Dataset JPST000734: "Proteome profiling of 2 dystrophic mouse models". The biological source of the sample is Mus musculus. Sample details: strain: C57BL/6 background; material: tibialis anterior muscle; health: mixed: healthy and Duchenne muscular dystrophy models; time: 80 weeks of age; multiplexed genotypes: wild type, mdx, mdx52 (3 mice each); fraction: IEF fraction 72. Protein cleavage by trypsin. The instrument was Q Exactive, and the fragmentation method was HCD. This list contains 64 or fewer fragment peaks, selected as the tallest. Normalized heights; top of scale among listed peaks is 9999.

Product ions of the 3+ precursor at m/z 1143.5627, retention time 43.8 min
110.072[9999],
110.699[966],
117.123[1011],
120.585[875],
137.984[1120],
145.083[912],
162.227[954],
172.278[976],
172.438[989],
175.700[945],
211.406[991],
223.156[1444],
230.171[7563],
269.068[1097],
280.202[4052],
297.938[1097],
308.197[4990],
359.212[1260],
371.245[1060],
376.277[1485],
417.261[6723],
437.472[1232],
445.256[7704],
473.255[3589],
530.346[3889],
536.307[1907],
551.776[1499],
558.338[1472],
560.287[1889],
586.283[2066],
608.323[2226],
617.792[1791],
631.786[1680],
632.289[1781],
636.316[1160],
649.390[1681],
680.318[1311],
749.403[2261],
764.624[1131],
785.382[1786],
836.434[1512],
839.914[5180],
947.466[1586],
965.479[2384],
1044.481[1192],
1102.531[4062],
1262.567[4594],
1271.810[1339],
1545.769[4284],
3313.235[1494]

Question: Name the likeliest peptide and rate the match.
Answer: (+229.16)-ENYLSEHC(+57.02)PPLHIPGSM(+15.99)SEVQELC(+57.02)K(+229.16)
Chance of being right: 98%
Also possible: -

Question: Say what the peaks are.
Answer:
H immonium: 110.07
cleaved tag: 230.17
PPL internal: 308.20
b1: 359.21
y1: 376.28
a2: 445.26
b2: 473.26
y2: 536.31
b7^2+: 551.78
PPLHI internal: 558.34
a3: 608.32
b8^2+: 631.79
b8^2+ isotope: 632.29
b3: 636.32
y3: 649.39
b9^2+: 680.32
b4: 749.40
b11^2+: 785.38
b5: 836.43
b6-H2O: 947.47
b6: 965.48
b7: 1102.53
b8: 1262.57
y12-CH4SO: 1545.77

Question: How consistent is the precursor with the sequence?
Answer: With a calculated m/z of 1143.5612, the error comes to +1.4 ppm.